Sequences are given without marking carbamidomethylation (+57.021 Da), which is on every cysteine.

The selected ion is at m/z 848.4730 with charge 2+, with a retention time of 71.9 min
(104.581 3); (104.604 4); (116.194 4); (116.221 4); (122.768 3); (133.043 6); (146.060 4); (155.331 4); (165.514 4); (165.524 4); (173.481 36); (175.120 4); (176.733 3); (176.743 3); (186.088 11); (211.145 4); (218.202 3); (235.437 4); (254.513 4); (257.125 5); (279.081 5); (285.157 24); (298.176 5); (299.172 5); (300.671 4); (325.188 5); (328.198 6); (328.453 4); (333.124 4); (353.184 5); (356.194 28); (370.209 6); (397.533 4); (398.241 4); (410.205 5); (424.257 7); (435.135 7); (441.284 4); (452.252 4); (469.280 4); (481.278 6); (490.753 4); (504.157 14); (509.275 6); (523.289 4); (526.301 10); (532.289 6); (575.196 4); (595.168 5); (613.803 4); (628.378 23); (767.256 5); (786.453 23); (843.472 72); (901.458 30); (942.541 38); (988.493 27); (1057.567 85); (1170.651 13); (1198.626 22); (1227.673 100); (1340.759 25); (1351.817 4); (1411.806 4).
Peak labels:
y1 175.120
y6 628.378
y8 786.453
y9 843.472
y10 942.541
y11 1057.567
y12 1170.651
y13 1227.673
y14 1340.759
y15 1411.806
b3 285.157
b4 356.194
b5 469.280
b6 526.301
b5-NH3 452.252
b6-NH3 509.275
a4 328.198
a5 441.284
int AN 186.088
int ANA 257.125
int NAL 299.172
int ANAL 370.209
Sequence: VANALGIDVGGTPATAIR (prob. 0.99)
Molecular formula: C73H126N22O24 | Theoretical neutral mass: 1694.9315 Da | Error: -0.1 ppm | Cleavages seen: 10 of 17 | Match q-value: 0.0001 | Protein's organism: Nitratidesulfovibrio vulgaris | Neutral mass: 1694.931 Da

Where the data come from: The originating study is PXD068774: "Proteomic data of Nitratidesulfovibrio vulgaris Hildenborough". Sample organism: Nitratidesulfovibrio vulgaris str. Hildenborough. Cell pellets freeze-thaw lysed, deoxycholate, DTT/IAA, in-solution trypsin digestion, BSA spike, C18 ziptip desalting; nanoLC C18 120-min gradient, Orbitrap Fusion positive mode, CID MS2 in ion trap, label-free. The sample: strain: Hildenborough DSM 644; material: whole cell pellet; treatment: no sulfamethoxazole; dose: 0 µM; medium: hydrogen, acetate, sulfate; time: day 31, late stationary phase; extract: tryptic digest of crude extract. Proteolysis was carried out with trypsin. MS/MS on Orbitrap Fusion, fragmentation by HCD.